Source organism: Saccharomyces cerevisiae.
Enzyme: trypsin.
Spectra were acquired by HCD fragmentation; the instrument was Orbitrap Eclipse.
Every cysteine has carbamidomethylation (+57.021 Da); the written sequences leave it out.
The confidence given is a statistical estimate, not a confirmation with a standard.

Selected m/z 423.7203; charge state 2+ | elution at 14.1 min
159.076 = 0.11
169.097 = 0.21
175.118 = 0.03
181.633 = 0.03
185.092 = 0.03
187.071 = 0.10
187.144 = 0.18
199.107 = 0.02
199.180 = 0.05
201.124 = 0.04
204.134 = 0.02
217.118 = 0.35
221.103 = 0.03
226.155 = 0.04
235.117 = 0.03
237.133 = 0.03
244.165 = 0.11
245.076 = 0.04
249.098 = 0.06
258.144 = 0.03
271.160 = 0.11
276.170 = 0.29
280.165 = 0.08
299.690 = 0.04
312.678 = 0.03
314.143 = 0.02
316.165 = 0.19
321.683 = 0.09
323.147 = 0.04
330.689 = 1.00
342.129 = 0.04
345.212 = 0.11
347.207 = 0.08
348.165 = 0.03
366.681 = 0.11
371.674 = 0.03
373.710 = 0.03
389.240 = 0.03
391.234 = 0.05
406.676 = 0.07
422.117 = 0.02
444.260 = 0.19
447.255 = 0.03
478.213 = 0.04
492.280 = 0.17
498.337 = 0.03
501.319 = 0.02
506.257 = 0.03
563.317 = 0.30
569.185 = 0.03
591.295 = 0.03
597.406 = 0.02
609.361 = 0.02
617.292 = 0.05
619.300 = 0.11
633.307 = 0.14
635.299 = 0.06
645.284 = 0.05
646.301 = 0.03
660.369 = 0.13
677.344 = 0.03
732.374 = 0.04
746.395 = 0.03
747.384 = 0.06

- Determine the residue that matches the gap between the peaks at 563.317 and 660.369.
  Difference 97.052, in line with proline (P) (residue mass 97.053).

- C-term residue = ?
  That is threonine (T).

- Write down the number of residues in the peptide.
  Residues: 8.

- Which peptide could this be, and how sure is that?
  ADPAFKPT (99%)

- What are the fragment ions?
  159.076	a2+
169.097	internal-PA
187.071	b2+
199.107	y2-H2O+
217.118	y2+
226.155	internal-KP
276.170	internal-FK
316.165	internal-PAF
321.683	y6-H2O++
330.689	y6++
345.212	y3+
347.207	internal-AFK
444.260	internal-PAFK
492.280	y4+
563.317	y5+
660.369	y6+

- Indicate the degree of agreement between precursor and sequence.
  Theoretical m/z 423.7214; mass error -2.7 ppm.

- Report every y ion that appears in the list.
  y2, y3, y4, y5 and y6.

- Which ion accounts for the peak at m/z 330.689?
  m/z: 330.689 | Ion: y6++ | Description: the last 6 residues (PAFKPT), charge 2+

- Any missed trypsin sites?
  No.